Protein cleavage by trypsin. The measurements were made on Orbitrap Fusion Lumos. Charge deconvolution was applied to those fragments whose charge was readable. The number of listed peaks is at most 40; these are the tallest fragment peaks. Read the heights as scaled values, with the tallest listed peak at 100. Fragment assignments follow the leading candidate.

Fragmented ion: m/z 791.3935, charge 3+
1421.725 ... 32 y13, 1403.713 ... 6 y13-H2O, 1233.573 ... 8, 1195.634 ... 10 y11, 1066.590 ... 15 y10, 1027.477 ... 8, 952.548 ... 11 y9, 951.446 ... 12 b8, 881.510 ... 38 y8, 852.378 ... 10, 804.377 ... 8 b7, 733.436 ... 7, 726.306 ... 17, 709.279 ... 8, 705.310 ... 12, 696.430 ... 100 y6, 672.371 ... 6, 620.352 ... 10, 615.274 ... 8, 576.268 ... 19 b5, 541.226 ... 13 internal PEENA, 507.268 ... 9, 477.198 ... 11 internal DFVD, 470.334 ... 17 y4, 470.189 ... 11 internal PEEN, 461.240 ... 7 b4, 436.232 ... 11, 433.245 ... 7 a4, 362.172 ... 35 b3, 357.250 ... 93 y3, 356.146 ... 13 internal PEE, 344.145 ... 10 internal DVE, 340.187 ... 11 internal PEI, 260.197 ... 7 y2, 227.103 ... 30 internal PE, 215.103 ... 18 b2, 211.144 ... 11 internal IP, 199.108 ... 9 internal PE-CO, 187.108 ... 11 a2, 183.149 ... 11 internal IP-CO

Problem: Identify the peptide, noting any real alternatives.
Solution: VDFVDVEFPEENAGQPEIPLK
Confidence: near certain, 99%
Other possibilities: none in contention

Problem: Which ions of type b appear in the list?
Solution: b2, b3, b4, b5, b7 and b8.

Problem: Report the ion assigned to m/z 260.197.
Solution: m/z 260.197 corresponds to y2, i.e. the last 2 residues (LK), charge 1+.

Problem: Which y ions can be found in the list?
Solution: y2, y3, y4, y6, y8, y9, y10, y11 and y13.